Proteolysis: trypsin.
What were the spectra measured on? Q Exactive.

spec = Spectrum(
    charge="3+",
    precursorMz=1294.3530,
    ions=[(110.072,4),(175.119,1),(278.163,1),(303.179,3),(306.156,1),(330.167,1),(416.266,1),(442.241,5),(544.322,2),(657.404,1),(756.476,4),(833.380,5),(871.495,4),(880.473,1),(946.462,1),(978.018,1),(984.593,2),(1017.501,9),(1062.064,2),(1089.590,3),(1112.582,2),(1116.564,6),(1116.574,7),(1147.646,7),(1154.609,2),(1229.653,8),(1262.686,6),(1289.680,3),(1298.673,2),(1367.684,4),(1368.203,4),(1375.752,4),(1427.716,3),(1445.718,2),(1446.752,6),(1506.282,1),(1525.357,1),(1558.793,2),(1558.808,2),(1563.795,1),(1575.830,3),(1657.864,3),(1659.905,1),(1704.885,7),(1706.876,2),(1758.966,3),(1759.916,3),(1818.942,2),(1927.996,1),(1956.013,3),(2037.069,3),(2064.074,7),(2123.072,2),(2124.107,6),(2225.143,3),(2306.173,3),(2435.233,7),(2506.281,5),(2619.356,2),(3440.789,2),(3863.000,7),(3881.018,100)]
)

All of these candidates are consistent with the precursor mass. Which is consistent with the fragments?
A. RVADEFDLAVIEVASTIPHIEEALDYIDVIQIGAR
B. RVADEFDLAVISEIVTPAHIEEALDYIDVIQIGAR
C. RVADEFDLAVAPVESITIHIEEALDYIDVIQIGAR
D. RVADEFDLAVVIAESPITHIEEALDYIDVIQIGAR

It's B: RVADEFDLAVISEIVTPAHIEEALDYIDVIQIGAR. Counting the matched b and y ions gives 26 for A, 32 for B, 25 for C and 25 for D.

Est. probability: 99%
Interpreted peaks: y1 at 175.119 | y3 at 303.179 | y4 at 416.266 | y5 at 544.322 | y6 at 657.404 | y7 at 756.476 | y8 at 871.495 | y9 at 984.593 | y10 at 1147.646 | y11 at 1262.686 | y12 at 1375.752 | y14 at 1575.830 | y15 at 1704.885 | y17++ at 978.018 | y19 at 2123.072 | y19++ at 1062.064 | y20++ at 1112.582 | b4 at 442.241 | b7 at 833.380 | b8 at 946.462 | b9 at 1017.501 | b10 at 1116.564 | b11 at 1229.653 | b13 at 1445.718 | b14 at 1558.808 | b15 at 1657.864 | b19 at 2064.074 | b21 at 2306.173 | b22 at 2435.233 | b23 at 2506.281 | b24 at 2619.356 | b25++ at 1367.684 | b12-H2O at 1298.673 | b13-H2O at 1427.716 | p at 3881.018 | int PAH at 306.156 | int ISE at 330.167 | Imm-H at 110.072